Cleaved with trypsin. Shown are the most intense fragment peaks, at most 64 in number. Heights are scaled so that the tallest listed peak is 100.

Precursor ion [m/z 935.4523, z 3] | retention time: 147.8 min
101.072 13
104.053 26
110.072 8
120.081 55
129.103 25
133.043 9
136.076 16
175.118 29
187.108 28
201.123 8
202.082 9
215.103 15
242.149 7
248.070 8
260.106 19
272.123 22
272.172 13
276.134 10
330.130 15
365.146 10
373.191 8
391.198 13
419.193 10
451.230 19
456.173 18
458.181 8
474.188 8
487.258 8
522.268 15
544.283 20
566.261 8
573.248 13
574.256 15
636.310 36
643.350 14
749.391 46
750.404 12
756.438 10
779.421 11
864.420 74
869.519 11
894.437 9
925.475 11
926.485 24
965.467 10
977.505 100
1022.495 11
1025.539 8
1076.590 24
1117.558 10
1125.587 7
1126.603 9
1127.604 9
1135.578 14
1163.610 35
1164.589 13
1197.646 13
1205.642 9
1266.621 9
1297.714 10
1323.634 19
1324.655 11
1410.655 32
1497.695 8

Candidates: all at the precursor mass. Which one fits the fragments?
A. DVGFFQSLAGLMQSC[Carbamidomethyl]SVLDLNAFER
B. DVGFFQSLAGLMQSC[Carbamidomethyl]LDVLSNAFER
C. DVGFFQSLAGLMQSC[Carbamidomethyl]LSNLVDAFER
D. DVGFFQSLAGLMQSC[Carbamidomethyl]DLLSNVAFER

DVGFFQSLAGLMQSC[Carbamidomethyl]SVLDLNAFER (A). b and y ions matched: 19 for A, 16 for B, 15 for C and 15 for D.

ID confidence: secure
Fragment assignments: imm(Q) at 101.072 | imm(M) at 104.053 | imm(F) at 120.081 | imm(C(cam)) at 133.043 | y1 at 175.118 | a2 at 187.108 | internal SL at 201.123 | b2 at 215.103 | internal LAG at 242.149 | internal SC[Carbamidomethyl] at 248.070 | internal MQ at 260.106 | b3 at 272.123 | internal FQ at 276.134 | internal LMQ at 373.191 | a4 at 391.198 | b4 at 419.193 | y3 at 451.230 | y4 at 522.268 | b5 at 566.261 | y5 at 636.310 | y6 at 749.391 | y7 at 864.420 | b8 at 894.437 | b9 at 965.467 | y8 at 977.505 | b10 at 1022.495 | b11-H2O at 1117.558 | b11 at 1135.578 | y10 at 1163.610 | b12 at 1266.621 | y11 at 1323.634 | y12 at 1410.655